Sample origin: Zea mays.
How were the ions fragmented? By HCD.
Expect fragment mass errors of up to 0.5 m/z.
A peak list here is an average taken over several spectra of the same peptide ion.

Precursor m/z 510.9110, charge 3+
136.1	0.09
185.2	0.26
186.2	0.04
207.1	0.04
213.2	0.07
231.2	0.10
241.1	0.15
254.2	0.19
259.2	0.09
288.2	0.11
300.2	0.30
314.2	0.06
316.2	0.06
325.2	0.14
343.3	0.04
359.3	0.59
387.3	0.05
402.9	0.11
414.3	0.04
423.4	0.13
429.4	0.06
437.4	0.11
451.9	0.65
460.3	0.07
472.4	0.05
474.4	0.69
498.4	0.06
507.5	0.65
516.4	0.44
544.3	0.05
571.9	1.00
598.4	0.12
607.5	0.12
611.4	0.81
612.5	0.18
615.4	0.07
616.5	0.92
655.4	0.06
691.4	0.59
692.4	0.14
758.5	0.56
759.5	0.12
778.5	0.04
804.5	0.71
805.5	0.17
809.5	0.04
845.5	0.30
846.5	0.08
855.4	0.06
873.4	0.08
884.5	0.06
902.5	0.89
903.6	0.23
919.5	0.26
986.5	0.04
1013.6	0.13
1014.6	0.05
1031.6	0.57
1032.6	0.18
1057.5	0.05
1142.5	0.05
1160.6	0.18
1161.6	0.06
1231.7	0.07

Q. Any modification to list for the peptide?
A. Negative.

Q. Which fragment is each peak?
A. y(2) +IR at 288.2, y(3) +A at 359.3, y(4) +D at 474.4, y(5) +H at 611.4, y(6) +F at 758.5, y(7) +S at 845.5, y(7)++ at 423.4, y(8) +G at 902.5, y(8)++ at 451.9, y(9) +E at 1031.6, y(9)++ at 516.4, y(10) +E at 1160.6, y(11) +A at 1231.7, y(11)++ at 616.5, b(3) +ADL at 300.2, b(8)++ at 387.3, b(10) +FH at 1057.5, y(7)-H2O++ at 414.3, y(8)-H2O at 884.5, y(9)-H2O at 1013.6, y(9)-H2O++ at 507.5, y(10)-H2O at 1142.5, y(10)-H2O++ at 571.9, y(11)-H2O++ at 607.5, a(4) at 343.3, a(5) at 472.4, y(5) isotope at 612.5, y(6) isotope at 759.5, y(7) isotope at 846.5, y(8) isotope at 903.6, y(9) isotope at 1032.6, y(10) isotope at 1161.6

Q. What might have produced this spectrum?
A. ADLAEEGSFHDAIR, probability 98%

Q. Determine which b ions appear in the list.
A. b3, b8 and b10.